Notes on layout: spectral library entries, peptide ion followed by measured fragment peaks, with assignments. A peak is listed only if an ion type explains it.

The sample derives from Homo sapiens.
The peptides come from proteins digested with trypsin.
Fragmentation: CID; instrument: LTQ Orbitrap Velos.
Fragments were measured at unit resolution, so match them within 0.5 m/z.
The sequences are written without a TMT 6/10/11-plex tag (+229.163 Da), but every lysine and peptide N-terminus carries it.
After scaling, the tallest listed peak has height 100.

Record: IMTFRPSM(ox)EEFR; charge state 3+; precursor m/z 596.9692
[
322.22(100) = y2
343.29(9) = b1
439.88(45) = b5(2+)
451.26(13) = y3
474.27(13) = b2
547.46(8) = a3
575.59(38) = b3
722.35(9) = b4
734.51(88) = b10(2+)
911.40(9) = y7
]
Probability: 99%

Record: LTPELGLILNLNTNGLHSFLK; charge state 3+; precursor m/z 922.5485
[
343.30(8) = b1
376.35(28) = y1
444.37(24) = b2
477.57(14) = b7(2+)
489.50(16) = y2
636.46(41) = y3
637.48(15) = y3+i
670.48(23) = b4
680.62(13) = y10(2+)
704.00(14) = b11(2+)
723.54(100) = y4
724.59(37) = y4+i
783.58(10) = b5
811.68(10) = b13(2+)
840.66(46) = b6
841.66(18) = b6+i
859.81(11) = b14-H2O(2+)
860.59(77) = y5
861.59(28) = y5+i
897.40(15) = b15(2+)
953.67(50) = b7 or b16(2+)
973.72(9) = y6
1022.44(24) = b17(2+)
1030.62(18) = y7
1031.73(9) = y7+i
1065.82(12) = b18(2+)
1066.75(46) = b8
1067.68(19) = b8+i
1144.62(25) = y8
1145.79(10) = y8+i
1162.02(28) = y19(2+)
1179.90(23) = b9
1180.88(17) = b9+i
1195.84(23) = b20(2+)
1245.77(13) = y9
1293.90(14) = b10
1294.87(12) = b10+i
1359.88(16) = y10
1360.90(15) = y10+i
1406.94(16) = b11
1408.11(15) = b11+i
1587.05(9) = y12
]
Probability: 99%